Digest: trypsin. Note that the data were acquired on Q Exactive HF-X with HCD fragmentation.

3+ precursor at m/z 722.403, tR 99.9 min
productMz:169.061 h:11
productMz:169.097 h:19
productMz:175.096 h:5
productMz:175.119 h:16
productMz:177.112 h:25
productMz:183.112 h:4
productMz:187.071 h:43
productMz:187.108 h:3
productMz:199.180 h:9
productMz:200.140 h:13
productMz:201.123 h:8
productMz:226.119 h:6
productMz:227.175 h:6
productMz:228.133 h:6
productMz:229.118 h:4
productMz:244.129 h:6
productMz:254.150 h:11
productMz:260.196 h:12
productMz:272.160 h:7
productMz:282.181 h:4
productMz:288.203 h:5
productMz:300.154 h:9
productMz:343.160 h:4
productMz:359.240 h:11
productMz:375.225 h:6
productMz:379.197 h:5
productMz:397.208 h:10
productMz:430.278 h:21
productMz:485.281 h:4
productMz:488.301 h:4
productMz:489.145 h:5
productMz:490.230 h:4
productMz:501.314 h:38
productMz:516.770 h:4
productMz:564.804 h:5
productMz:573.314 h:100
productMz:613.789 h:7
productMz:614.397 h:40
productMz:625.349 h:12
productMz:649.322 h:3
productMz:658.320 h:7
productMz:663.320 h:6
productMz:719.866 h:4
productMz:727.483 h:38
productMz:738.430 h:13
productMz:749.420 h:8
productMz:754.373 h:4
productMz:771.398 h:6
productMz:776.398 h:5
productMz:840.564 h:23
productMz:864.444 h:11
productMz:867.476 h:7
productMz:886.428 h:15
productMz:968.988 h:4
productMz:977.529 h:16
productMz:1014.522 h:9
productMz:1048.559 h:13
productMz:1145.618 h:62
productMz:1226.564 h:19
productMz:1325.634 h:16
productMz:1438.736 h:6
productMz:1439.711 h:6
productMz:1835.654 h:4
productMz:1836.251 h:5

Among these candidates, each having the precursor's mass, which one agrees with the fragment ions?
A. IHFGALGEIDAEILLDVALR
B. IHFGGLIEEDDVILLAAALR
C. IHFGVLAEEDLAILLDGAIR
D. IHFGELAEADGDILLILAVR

Final answer: B, IHFGGLIEEDDVILLAAALR.

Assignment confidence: 99%
Annotation:
175.119,y1 +R
288.203,y2 +L
359.240,y3 +A
430.278,y4 +A
501.314,y5 +A
614.397,y6 +L
727.483,y7 +L
840.564,y8 +I
625.349,b6
738.430,b7 +I
867.476,b8 +E
1226.564,b11 +EDD
613.789,b11++
1325.634,b12 +V
663.320,b12++
1438.736,b13 +I
719.866,b13++
776.398,b14++ +L
228.133,int(GGL)
489.145,int(EEDD)